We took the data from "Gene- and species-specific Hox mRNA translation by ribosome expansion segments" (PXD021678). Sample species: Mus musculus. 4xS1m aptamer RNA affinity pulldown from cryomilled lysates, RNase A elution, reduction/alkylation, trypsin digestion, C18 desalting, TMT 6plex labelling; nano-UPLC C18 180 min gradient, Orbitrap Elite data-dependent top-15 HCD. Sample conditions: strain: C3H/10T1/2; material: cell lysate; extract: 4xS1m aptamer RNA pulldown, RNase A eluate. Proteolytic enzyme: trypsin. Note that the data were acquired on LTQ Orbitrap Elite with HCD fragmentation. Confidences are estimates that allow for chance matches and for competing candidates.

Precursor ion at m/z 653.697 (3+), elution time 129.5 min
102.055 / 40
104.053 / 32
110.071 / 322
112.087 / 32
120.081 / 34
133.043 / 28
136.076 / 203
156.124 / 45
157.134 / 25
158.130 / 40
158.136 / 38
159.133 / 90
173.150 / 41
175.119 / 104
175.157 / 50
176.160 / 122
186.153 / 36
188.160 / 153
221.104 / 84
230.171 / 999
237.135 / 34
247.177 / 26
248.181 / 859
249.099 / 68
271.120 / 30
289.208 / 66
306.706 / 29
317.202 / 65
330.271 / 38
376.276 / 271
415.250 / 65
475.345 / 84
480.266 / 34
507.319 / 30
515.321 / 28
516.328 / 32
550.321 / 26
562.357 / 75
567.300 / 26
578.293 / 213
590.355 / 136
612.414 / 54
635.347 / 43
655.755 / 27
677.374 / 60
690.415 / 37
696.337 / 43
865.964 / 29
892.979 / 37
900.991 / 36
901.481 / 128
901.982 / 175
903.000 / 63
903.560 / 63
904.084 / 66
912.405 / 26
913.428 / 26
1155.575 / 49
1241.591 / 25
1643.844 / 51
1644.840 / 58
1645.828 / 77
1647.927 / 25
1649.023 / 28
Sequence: (+229.16)-SYSESEK(+229.16)QWK(+229.16)
Match probability: 90%
Molecular formula: C80[13C]12H142N17[15N]3O26; Calculated monoisotopic mass: 1958.0718 Da; Source protein: CDKN2AIP N-terminal-like protein (Cdkn2aipnl, Q9D211); Species: Mus musculus; Order not shown by the fragments: S5-E6
Peaks accounted for: [(102.055, "imm E"), (136.076, "imm Y"), (230.171, "tag ion"), (289.208, "a1"), (317.202, "b1"), (376.276, "y1"), (480.266, "b2"), (562.357, "y2"), (567.300, "b3"), (635.347, "b7 2+"), (690.415, "y3"), (696.337, "b4"), (912.405, "b6")]